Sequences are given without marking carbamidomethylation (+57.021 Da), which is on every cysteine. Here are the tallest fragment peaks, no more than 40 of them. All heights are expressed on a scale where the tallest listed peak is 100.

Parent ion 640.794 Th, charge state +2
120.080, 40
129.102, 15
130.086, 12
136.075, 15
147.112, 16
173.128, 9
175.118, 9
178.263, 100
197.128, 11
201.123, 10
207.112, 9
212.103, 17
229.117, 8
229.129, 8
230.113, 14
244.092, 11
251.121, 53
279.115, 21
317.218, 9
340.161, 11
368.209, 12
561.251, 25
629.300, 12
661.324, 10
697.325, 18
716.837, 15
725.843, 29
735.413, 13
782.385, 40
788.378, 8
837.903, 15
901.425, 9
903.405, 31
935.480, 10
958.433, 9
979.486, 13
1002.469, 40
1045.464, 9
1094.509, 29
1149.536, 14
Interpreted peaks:
147.112 → y1
561.251 → y5
788.378 → y7
903.405 → y8
1002.469 → y9
1149.536 → y10
279.115 → b2
129.102 → y1-H2O
130.086 → y1-NH3
251.121 → a2
120.080 → F immonium
Best candidate: MFVDLNPDSDK, probability 99%
Molecular formula: C55H85N13O20S; Matched intensity: 36%; Backbone bonds with an ion: 6 of 10; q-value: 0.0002
Further peaks fit a co-eluting peptide: AGTQIENIDEDFRDGLK [z=3] - b3 230.113, y3 317.218, y6 735.413, y8 979.486, y9 1094.509

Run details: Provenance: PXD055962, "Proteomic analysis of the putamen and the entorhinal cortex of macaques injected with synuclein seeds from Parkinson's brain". Conditions of this sample: organism: Papio (baboon). Proteolysis: trypsin. How were the spectra acquired? On Orbitrap Fusion Lumos, using HCD.